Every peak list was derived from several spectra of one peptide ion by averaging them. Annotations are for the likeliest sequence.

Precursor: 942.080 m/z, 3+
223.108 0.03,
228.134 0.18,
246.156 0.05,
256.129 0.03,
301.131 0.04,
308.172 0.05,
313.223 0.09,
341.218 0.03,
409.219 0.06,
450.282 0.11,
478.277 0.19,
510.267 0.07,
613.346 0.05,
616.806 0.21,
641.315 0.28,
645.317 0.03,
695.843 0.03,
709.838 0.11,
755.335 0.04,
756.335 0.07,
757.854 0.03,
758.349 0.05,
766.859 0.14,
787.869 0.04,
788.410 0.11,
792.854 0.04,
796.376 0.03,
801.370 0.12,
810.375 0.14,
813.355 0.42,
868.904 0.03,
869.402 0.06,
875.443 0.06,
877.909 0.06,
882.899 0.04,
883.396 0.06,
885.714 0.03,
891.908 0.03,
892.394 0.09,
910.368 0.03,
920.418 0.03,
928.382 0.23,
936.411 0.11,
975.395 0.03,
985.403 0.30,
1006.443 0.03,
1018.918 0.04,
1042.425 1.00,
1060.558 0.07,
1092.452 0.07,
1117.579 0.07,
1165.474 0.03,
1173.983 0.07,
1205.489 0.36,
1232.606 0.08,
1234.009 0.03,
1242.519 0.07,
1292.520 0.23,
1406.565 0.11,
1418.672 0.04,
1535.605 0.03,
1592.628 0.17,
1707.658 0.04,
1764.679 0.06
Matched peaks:
m/z 246.16: y2
m/z 409.22: y3
m/z 510.27: y4
m/z 756.34: y6
m/z 813.36: y7
m/z 1406.57: y13
m/z 1535.61: y14
m/z 1592.63: y15
m/z 975.40: y18^2
m/z 1018.92: y19^2
m/z 1173.98: y21^2
m/z 1242.52: y22^2
m/z 228.13: b3
m/z 341.22: b4
m/z 478.28: b5
m/z 788.41: b7
m/z 875.44: b8
m/z 1232.61: b11
m/z 616.81: b11^2
m/z 645.32: b12^2
m/z 1418.67: b13
m/z 709.84: b13^2
m/z 892.39: b16^2
m/z 1006.44: b19^2
m/z 910.37: y8-NH3
m/z 1165.47: y21-NH3^2
m/z 1234.01: y22-NH3^2
m/z 758.35: b14-H2O^2
m/z 883.40: b16-H2O^2
m/z 313.22: a4
m/z 450.28: a5
m/z 936.41: precursor-NH3^3
m/z 301.13: int HY
m/z 308.17: int GLH
Match: AVGLHYFSK[Carboxymethyl]GNGEDSYGGNGDMTYAR
P(correct): 99%
Modifications: carboxymethylation on K9 | Formula: C121H174N34O43S | Intensity explained: 44% | Bonds covered: 14 of 25

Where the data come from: The material is from Escherichia coli. Precursor fragmentation: HCD.